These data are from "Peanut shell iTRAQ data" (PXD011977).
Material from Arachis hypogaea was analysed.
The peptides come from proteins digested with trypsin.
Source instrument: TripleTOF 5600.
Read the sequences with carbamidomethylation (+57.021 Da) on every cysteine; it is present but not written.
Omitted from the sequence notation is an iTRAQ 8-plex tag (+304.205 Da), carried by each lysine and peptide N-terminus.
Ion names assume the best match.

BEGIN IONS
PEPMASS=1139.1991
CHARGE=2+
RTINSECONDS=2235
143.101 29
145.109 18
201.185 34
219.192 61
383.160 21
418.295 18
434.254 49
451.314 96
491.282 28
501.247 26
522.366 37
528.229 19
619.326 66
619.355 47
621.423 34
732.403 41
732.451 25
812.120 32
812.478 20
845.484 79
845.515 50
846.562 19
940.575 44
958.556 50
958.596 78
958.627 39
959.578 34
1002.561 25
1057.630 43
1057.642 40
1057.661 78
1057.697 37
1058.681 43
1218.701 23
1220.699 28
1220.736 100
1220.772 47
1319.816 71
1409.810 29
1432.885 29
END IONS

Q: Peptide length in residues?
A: 15 residues.

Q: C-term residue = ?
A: Lysine, symbol K.

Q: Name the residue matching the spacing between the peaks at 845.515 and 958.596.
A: The gap equals 113.081 and corresponds to leucine or isoleucine (L/I), which has a residue mass of 113.084.

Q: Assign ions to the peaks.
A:
1220.736: y8
451.314: y1
958.596: b6
1057.661: b7
1319.816: y9
619.326: b3
845.515: b5
434.254: b1
940.575: b6-H2O
621.423: y3
1432.885: y10
491.282: b2
501.247: internal-PQQF

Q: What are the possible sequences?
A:
* EGQILIVPQQFVVAK, probability 99%

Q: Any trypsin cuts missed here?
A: No, none.

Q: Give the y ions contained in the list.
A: y1, y3, y8, y9 and y10.